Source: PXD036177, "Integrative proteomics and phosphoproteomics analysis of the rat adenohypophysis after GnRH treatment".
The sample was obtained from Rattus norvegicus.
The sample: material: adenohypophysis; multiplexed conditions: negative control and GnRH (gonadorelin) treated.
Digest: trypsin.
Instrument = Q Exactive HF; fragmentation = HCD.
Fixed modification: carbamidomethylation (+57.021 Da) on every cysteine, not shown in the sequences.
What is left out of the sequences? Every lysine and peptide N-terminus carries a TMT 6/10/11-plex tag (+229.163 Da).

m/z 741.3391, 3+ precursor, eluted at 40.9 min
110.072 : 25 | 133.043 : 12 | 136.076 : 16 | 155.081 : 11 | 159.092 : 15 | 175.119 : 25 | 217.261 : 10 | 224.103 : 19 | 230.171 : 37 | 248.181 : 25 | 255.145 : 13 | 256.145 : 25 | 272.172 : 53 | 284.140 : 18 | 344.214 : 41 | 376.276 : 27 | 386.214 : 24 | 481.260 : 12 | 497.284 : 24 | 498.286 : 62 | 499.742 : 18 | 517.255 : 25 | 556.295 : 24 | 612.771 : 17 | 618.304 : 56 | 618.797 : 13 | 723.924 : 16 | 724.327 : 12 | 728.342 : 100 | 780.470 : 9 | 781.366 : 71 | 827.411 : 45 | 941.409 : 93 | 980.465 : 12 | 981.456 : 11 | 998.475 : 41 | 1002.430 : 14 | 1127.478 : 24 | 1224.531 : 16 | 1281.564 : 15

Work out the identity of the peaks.
133.043 is imm(C(cam)), 136.076 is imm(Y), 155.081 is int(GP), 159.092 is imm(W), 175.119 is y1, 230.171 is tag ion, 255.145 is y2-NH3, 256.145 is int(PW-CO), 272.172 is y2, 284.140 is int(PW), 344.214 is b1, 386.214 is y3, 517.255 is y4, 556.295 is b3, 612.771 is y9++, 618.304 is y5, 728.342 is b5, 781.366 is y6, 827.411 is b6, 980.465 is b8-H2O, 981.456 is b8-NH3, 998.475 is b8, 1127.478 is y8, 1224.531 is y9, 1281.564 is y10

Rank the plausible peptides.
1. NPDGDVNGPWCYTMNPR 99%

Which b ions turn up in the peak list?
b1, b3, b5, b6 and b8.

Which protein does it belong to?
Plasminogen (Plg, Q01177), residues 533 to 549.